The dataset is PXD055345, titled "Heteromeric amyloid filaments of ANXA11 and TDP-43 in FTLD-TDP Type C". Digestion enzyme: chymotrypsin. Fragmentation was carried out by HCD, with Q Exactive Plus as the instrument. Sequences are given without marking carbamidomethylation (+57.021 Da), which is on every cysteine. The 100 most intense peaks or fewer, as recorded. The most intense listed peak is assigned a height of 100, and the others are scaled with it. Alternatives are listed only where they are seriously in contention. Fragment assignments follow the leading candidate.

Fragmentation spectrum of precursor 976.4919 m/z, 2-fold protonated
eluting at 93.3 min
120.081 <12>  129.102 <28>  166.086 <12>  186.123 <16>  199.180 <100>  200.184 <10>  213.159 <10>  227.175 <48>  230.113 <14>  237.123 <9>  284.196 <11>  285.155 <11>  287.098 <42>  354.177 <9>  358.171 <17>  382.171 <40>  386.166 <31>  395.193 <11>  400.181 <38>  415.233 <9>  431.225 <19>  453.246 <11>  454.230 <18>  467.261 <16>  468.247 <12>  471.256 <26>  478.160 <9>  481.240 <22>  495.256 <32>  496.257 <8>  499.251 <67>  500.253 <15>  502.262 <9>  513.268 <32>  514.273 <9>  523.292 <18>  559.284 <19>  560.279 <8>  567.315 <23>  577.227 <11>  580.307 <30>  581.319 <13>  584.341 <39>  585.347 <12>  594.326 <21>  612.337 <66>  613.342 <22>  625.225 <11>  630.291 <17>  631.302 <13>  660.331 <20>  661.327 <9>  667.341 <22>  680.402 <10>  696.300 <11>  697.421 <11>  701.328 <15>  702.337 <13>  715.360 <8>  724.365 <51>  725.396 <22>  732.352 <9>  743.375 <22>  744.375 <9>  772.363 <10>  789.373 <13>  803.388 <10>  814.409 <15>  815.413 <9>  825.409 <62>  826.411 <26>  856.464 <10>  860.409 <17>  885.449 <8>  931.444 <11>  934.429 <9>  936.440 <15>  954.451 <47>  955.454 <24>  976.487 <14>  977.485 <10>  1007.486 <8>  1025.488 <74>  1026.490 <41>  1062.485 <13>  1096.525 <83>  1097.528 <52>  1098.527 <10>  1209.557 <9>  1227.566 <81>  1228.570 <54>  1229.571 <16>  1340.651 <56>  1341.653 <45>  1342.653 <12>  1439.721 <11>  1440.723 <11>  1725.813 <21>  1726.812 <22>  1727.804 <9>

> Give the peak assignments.
166.086 y1 +F
237.123 y2 +A
395.193 y4 +TG
523.292 y5 +K
580.307 y6 +G
667.341 y7 +S
724.365 y8 +G
825.409 y9 +T
954.451 y10 +E
1025.488 y11 +A
1096.525 y12 +A
1227.566 y13 +M
1340.651 y14 +L
1439.721 y15 +V
1725.813 y19
227.175 b2 +IL
284.196 b3 +G
513.268 b6 +GGD
612.337 b7 +V
856.464 b9 +LM
936.440 y10-H2O
1007.486 y11-H2O
1209.557 y13-H2O
495.256 b6-H2O
594.326 b7-H2O
885.449 b20-NH3++
199.180 a2
584.341 a7
976.487 precursor++
186.123 int(GK)
213.159 int(VL)
230.113 int(TGA)
285.155 int(LGGG)
287.098 int(GGGD)
120.081 immonium F
200.184 a2 13C
496.257 b6-H2O 13C
514.273 b6 13C
585.347 a7 13C
613.342 b7 13C
826.411 y9 13C
955.454 y10 13C
1026.490 y11 13C
1097.528 y12 13C
1098.527 y12 13C2
1228.570 y13 13C
1229.571 y13 13C2
1341.653 y14 13C
1342.653 y14 13C2
1440.723 y15 13C
1726.812 y19 13C
1727.804 y19 13C2

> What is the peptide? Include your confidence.
ILGGGDVLMAAETGSGKTGAF (99%)

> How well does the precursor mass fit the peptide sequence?
Compared with the calculated m/z (976.4933), the error amounts to -1.4 ppm.

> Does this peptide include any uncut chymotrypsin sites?
Count: 2. Location: after L2 and L8.